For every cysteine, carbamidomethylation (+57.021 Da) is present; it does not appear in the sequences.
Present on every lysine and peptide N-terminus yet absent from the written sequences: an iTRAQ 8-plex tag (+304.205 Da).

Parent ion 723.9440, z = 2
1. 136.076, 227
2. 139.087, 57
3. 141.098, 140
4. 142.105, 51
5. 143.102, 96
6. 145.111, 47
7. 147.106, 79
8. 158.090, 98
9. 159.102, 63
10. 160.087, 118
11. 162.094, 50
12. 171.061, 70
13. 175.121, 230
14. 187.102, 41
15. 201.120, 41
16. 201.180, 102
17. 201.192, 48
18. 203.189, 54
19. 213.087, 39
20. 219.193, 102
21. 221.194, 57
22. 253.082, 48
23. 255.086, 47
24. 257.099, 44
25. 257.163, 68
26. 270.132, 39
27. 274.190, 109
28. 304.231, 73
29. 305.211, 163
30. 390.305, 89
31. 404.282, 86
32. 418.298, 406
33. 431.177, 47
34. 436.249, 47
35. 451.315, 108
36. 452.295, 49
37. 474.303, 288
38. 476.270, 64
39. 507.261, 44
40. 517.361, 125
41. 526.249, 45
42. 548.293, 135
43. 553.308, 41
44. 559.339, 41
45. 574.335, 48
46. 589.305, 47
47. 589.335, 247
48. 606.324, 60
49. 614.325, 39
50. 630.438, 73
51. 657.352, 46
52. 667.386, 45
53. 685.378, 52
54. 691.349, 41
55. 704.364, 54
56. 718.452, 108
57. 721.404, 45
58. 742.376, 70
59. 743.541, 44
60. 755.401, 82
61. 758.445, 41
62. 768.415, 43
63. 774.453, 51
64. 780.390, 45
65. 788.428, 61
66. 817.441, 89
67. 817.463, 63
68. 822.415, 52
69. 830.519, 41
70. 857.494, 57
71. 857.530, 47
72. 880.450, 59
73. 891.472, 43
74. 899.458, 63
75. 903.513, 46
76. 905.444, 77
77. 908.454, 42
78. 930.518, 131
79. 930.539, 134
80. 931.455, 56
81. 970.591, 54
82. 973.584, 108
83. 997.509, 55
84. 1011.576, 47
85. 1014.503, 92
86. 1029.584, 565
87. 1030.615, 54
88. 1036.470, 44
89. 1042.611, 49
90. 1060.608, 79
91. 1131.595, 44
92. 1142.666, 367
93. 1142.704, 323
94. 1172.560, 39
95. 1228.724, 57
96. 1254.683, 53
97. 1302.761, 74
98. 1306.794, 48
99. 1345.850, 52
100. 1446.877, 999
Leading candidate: IVLIDDSIVR (very strong)
Modified residues: only the fixed ones | Molecular formula: C58[13C]7H115N16[15N]O19 | Calculated mass: 1445.8760 Da | Precursor error: -1.8 ppm | Intensity explained: 43% | Bond coverage: 9 of 9 | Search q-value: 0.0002 | Protein match: Amidophosphoribosyltransferase (Ppat, Q8CIH9) | Species: Mus musculus | Neutral mass: 1445.873 Da | Stretches of unproven order: none
Annotated peaks: 175.121 = y1; 274.190 = y2; 474.303 = y4; 589.335 = y5; 704.364 = y6; 817.441 = y7; 930.518 = y8; 1029.584 = y9; 418.298 = b1; 517.361 = b2; 630.438 = b3; 743.541 = b4; 973.584 = b6; 1060.608 = b7; 158.090 = y1-NH3; 257.163 = y2-NH3; 1011.576 = y9-H2O; 1042.611 = b7-H2O; 390.305 = a1; 1446.877 = p; 431.177 = internal IDDS; 305.211 = whole tag

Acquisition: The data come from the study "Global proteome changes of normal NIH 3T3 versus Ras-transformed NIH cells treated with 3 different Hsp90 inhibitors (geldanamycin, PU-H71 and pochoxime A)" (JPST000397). Organism(s): Mus musculus. Digest: trypsin. Source instrument: TripleTOF 5600.